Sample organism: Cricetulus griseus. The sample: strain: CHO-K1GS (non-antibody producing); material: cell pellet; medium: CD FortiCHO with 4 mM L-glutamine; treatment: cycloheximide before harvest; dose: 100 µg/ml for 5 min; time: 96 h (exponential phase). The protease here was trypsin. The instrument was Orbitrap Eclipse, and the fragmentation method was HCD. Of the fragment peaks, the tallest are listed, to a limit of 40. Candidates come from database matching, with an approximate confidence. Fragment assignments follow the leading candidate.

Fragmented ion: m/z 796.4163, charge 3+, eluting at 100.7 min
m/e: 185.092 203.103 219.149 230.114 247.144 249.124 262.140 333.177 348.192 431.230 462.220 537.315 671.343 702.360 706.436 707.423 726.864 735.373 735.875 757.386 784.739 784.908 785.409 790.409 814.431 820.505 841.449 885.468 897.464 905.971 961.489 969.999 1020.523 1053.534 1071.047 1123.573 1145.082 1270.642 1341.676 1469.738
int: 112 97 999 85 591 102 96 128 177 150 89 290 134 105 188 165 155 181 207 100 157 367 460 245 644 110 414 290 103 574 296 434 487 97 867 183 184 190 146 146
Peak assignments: TT-H2O internal (185.092); TT internal (203.103); a2 (219.149); TQ internal (230.114); b2 (247.144); FT internal (249.124); y2 (262.140); y3 (333.177); b3 (348.192); b4-H2O (431.230); y4 (462.220); y13++ (671.343); y14-NH3++ (726.864); y14++ (735.373); y14++ isotope (735.875); y15++ (784.908); y15++ isotope (785.409); precursor-H2O+++ (790.409); y8 (814.431); y16++ (841.449); y9 (885.468); y17-NH3++ (897.464); y17++ (905.971); y18-NH3++ (961.489); y18++ (969.999); y19++ (1020.523); y20++ (1071.047); y11 (1123.573); y12 (1270.642); y13 (1341.676); y14 (1469.738)
Peptide: VFTTQELVQAFTHAPAALEADK (confident)
Chemical formula: C108H167N27O34; Share of listed intensity explained: 87%; Backbone bonds with an ion: 15 of 21; Protein match: Activator of 90 kDa heat shock protein ATPase homolog 1 (Ahsa1, G3H638); Species: Cricetulus griseus; Residues whose order the peaks leave open: V1-F2, T12-H13, P15-L18, D21-K22